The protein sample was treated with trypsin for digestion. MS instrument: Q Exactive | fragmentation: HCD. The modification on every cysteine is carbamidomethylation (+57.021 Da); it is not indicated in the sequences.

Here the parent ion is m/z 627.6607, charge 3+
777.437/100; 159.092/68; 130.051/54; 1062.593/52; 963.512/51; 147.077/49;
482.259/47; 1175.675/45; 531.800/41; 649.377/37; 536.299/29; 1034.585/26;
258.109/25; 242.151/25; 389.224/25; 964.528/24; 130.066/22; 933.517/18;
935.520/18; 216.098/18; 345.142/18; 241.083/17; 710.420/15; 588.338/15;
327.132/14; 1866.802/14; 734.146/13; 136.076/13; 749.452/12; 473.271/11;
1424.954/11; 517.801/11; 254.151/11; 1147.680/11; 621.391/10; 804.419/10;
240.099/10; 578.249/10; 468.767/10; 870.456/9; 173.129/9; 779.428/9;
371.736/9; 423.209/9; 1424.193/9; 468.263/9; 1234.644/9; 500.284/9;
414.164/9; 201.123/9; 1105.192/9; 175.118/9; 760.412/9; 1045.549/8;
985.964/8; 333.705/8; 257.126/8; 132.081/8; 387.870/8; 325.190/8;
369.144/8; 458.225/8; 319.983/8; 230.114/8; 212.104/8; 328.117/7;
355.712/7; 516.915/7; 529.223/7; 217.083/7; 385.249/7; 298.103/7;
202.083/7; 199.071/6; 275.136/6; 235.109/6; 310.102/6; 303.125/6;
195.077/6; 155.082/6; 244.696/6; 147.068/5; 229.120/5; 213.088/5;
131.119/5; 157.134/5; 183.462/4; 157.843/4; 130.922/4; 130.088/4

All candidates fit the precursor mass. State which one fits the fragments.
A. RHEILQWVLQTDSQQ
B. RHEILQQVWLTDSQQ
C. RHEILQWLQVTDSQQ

Option A. The number of matched b and y ions is 16 for A, 10 for B and 12 for C.

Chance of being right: 99%
Assignments: y1-NH3+ at 130.05, y1+ at 147.08, imm W at 159.09, int TD-H2O at 199.07, int QT-H2O at 212.10, int SQ at 216.10, int TD at 217.08, int QT at 230.11, int LQ at 242.15, y2-H2O+ at 257.13, y2-NH3+ at 258.11, y2+ at 275.14, b5++ at 325.19, y3-NH3+ at 345.14, b6++ at 389.22, b3+ at 423.21, int LQTD at 458.23, b7++ at 482.26, b8++ at 531.80, b4+ at 536.30, y5+ at 578.25, b9++ at 588.34, b5+ at 649.38, b12++ at 760.41, b6+ at 777.44, a7+ at 935.52, b7+ at 963.51, b8-NH3+ at 1045.55, b8+ at 1062.59, a9+ at 1147.68, b9+ at 1175.68